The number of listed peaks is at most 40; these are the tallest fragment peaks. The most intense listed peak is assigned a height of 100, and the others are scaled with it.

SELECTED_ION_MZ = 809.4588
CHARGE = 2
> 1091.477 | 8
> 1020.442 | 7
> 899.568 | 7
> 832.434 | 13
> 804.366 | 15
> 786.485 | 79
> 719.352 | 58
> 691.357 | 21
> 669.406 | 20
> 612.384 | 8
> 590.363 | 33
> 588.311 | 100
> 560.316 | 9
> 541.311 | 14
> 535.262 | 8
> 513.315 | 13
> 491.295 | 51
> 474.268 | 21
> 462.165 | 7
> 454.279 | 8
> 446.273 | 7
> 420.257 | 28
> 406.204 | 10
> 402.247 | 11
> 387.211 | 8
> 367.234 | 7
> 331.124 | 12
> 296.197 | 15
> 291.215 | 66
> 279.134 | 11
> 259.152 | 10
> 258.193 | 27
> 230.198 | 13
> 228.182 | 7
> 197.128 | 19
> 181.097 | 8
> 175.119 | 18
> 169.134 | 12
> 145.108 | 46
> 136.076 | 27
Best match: (itraq4)-ISENMIPVVAEK(itraq4), 0.99
Elemental formula: C66[13C]6H124N16[15N]2O21S; Calculated monoisotopic mass: 1616.9051 Da; Error: -1.3 ppm; Intensity explained: 77%; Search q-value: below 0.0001; Measured neutral mass: 1616.903 Da; Order not fixed by the main ion series: S2-E3, P7-V8
Fragment matches: 291.215 -> y1, 420.257 -> y2, 491.295 -> y3, 590.363 -> y4, 786.485 -> y6, 899.568 -> y7, 258.193 -> b1, 474.268 -> b3, 588.311 -> b4, 719.352 -> b5, 832.434 -> b6, 402.247 -> y2-H2O, 230.198 -> a1, 446.273 -> a3, 560.316 -> a4, 691.357 -> a5, 169.134 -> internal PV-CO, 197.128 -> internal PV, 296.197 -> internal PVV, 331.124 -> internal SEN, 367.234 -> internal PVVA, 462.165 -> internal SENM, 145.108 -> intact tag

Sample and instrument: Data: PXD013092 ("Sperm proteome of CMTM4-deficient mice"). Sample: Mus musculus. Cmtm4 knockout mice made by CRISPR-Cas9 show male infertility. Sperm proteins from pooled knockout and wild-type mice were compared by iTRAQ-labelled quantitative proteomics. The sample: material: sperm; itraq mix: Cmtm4 knockout and wild type. Digestion protease: trypsin. The instrument used was Q Exactive.